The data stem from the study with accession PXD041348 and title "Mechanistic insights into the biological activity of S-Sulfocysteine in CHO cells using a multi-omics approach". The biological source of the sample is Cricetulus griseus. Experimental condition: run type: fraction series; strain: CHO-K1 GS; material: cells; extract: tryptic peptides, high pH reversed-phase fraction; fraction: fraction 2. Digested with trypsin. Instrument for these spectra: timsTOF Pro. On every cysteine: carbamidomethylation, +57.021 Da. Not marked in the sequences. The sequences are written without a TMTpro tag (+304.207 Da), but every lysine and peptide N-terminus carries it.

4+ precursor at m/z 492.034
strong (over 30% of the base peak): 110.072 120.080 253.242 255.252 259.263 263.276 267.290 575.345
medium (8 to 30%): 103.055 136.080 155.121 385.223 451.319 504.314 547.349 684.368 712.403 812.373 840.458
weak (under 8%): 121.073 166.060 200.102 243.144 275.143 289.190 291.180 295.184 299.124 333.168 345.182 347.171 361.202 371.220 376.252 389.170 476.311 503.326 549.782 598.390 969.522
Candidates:
#1 AQAHGAEEAVVFK, 99%
Intensity explained: 39% | Backbone bonds with an ion: 10 of 12 | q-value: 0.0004
Ions assigned: 110.072 imm(H) | 120.080 imm(F) | 291.180 y(2)-17^2 | 376.252 b(1) | 385.223 b(5)^2 | 451.319 y(1) | 476.311 a(2) | 504.314 b(2) | 547.349 a(3) | 549.782 b(8)^2 | 575.345 b(3) | 598.390 y(2) | 684.368 b(11)^2 | 712.403 b(4) | 840.458 b(6) | 969.522 b(7)